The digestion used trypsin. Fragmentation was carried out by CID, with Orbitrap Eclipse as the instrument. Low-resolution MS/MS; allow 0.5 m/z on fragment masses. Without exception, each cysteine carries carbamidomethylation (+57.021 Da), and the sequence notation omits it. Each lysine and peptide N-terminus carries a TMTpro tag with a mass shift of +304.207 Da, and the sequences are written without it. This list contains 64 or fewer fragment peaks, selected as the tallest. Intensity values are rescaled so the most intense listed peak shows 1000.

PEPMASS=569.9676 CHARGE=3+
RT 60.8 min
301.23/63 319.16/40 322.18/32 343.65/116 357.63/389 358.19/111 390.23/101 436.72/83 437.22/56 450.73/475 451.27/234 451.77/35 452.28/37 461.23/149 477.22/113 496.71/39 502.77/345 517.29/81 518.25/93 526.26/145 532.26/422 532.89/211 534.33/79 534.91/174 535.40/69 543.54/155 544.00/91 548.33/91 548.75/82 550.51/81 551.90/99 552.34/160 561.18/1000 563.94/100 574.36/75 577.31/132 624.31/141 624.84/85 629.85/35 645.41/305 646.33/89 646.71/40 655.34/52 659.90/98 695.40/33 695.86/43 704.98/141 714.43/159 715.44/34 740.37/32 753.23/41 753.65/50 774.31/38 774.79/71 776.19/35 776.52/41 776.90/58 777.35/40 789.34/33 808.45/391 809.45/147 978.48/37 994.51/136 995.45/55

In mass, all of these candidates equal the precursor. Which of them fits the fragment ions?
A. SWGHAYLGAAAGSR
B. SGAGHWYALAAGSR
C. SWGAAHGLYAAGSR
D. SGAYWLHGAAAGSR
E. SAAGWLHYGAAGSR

B fits best. Per candidate, the matched b and y ions number 7 for A, 16 for B, 7 for C, 8 for D and 9 for E.

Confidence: 99%
Ions assigned:
301.23	y3-H2O
319.16	y3
357.63	b5²⁺
390.23	y4
450.73	b6²⁺
461.23	y5
532.26	b7²⁺
563.94	parent-H2O³⁺
574.36	y6
577.31	b4
624.31	b9²⁺
645.41	y7
646.33	y7 isotope
659.90	b10²⁺
695.40	b11²⁺
714.43	b5
715.44	b5 isotope
808.45	y8
809.45	y8 isotope
994.51	y9
995.45	y9 isotope